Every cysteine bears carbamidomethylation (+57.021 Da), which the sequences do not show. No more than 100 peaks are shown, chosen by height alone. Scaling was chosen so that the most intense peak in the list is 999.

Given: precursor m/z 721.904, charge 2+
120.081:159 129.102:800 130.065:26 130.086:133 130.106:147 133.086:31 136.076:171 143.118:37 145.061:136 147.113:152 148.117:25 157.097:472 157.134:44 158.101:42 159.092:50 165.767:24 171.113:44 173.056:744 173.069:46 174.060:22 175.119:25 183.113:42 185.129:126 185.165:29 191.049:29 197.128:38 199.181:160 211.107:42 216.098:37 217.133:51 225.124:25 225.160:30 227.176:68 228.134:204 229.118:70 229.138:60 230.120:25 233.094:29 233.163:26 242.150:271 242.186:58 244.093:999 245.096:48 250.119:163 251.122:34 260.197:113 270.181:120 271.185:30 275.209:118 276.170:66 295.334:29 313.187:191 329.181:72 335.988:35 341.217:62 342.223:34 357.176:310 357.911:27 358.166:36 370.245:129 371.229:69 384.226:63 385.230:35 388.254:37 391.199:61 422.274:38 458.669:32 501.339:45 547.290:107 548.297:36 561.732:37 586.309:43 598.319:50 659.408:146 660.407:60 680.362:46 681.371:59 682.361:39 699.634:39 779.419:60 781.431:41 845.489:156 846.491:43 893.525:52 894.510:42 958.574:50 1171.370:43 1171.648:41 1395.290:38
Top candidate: [Carbamyl]-EALQLWSALQLK
Confidence: 0.90
Runners-up: n/a
Mods: carbamylation on the N-terminus
Elemental formula: C66H107N17O19
Monoisotopic mass: 1441.7929 Da
Intensity explained: 54%
From protein: Ketosamine-3-kinase (FN3KRP, Q9HA64)
Species: Homo sapiens
Measured neutral mass: 1441.793 Da
Fragment assignments: 129.102 [y1-H2O+]; 130.086 [y1-NH3+]; 130.106 [y1-H2O+ isotope]; 145.061 [a1+]; 147.113 [y1+]; 148.117 [y1+ isotope]; 159.092 [immonium W]; 173.056 [b1+]; 174.060 [b1+ isotope]; 216.098 [a2+]; 242.186 [y2-H2O+]; 244.093 [b2+]; 245.096 [b2+ isotope]; 260.197 [y2+]; 313.187 [internal ALQ]; 329.181 [a3+]; 357.176 [b3+]; 370.245 [y3-H2O+]; 371.229 [y3-NH3+]; 388.254 [y3+]; 501.339 [y4+]; 598.319 [b5+]; 659.408 [y6+]; 660.407 [y6+ isotope]; 845.489 [y7+]; 846.491 [y7+ isotope]; 958.574 [y8+]

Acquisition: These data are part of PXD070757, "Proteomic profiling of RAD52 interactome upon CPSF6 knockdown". Sample source (organism): Homo sapiens. Sample details: strain: HEK293T; material: cells; genotype: control shRNA; extract: anti-FLAG immunoprecipitation. For digestion, trypsin was used. Which instrument and fragmentation? Q Exactive and HCD.